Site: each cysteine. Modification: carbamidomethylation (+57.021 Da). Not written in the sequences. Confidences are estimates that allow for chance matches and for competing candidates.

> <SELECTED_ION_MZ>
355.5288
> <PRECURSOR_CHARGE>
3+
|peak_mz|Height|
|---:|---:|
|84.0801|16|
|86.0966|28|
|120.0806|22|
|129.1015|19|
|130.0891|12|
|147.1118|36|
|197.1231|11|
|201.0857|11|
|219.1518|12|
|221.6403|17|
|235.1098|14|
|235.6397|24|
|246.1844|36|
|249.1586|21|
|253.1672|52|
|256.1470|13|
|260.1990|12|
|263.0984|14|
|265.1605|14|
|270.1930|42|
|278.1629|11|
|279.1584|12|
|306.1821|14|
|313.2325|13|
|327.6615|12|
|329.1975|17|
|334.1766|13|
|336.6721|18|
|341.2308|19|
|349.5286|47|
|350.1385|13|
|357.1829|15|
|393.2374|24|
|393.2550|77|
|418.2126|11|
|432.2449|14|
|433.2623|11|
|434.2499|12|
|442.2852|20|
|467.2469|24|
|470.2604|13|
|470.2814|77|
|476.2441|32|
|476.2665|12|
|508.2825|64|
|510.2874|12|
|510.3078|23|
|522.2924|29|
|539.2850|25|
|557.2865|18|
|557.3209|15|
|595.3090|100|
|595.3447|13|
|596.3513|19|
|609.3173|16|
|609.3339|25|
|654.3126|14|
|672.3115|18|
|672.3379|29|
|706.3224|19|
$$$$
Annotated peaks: 147.11 y1 +K | 246.18 y2 +V | 393.26 y3 +F | 508.28 y4 +D | 595.31 y5 +S | 476.24 y8²⁺ +RAE | 270.19 b2 +LR | 341.23 b3 +A | 470.28 b4 +E | 235.64 b4²⁺ | 279.16 b5²⁺ +S | 672.34 b6 +D | 336.67 b6²⁺ | 130.09 y1-NH3 | 467.25 y8-H2O²⁺ | 253.17 b2-NH3 | 539.29 b5-H2O | 654.31 b6-H2O | 327.66 b6-H2O²⁺ | 313.23 a3 | 349.53 precursor-H2O³⁺ | 350.14 int(SDF) | 84.08 imm(K-NH3) | 86.10 imm(L/I) | 120.08 imm(F)
Putative IDs:
1. LRAESDFVK (confidence 99%)
PTMs: none
Molecular formula: C47H77N13O15
Mass error: -1.5 ppm
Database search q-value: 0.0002
Source protein: Ribosomal RNA processing protein 1 homolog B (RRP1B, Q14684)
Measured neutral mass: 1063.565 Da

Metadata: This sample is of Homo sapiens origin. Shotgun proteome profiling of a human induced pluripotent stem cell line using a long monolithic silica C18 column without prefractionation. Replicate injections were measured to build a protein database; no experimental comparison is designed. Conditions of this sample: material: induced pluripotent stem cells; strain: 32R1-P32. Digestion of the proteins employed trypsin. Which instrument? TripleTOF 5600.